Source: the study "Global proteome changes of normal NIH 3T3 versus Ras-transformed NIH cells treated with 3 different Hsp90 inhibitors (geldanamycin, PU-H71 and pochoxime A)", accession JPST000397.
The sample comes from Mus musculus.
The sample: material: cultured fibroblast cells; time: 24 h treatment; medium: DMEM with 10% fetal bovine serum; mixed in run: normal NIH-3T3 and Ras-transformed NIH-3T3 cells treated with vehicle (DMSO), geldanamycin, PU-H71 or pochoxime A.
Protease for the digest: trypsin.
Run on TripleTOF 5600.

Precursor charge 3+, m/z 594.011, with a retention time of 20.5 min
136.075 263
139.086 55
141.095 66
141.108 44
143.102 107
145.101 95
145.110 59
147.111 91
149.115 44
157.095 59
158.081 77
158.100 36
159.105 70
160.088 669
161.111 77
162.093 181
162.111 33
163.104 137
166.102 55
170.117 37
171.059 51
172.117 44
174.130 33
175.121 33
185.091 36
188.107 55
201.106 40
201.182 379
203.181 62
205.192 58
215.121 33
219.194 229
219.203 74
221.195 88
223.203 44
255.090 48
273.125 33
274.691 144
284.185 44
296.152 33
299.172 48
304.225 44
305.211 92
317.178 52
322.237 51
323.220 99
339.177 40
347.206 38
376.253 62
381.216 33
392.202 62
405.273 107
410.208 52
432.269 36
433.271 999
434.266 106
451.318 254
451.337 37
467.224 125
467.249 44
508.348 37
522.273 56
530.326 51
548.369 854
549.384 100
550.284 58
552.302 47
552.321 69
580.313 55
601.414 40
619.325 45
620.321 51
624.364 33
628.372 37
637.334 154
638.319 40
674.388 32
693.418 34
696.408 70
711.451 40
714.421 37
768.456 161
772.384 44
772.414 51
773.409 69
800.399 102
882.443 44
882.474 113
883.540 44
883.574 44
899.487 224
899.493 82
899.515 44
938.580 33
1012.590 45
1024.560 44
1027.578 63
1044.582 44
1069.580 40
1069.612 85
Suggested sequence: (itraq8)-QPPSQGLGYPK(itraq8) [high]
PTMs: an iTRAQ 8-plex tag on the N-terminus and an iTRAQ 8-plex tag on K11
Bond coverage: 9 of 10
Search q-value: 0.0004
Protein match: Protein PRRC2A (Prrc2a, Q7TSC1)
Location: 627-637
Order taken from the database: P3-S4
Annotated peaks:
136.075 imm Y
274.691 y(2)++
299.172 int. QGL
305.211 cleaved tag
405.273 a(1)+
433.271 b(1)+
451.318 y(1)+
467.224 int. PPSQG
530.326 b(2)+
548.369 y(2)+
580.313 int. PPSQGL
674.388 y(10)++
696.408 b(4)-H2O+
714.421 b(4)+
768.456 y(4)+
882.474 b(6)-NH3+
899.487 b(6)+
938.580 y(6)+
1012.590 b(7)+
1069.580 b(8)+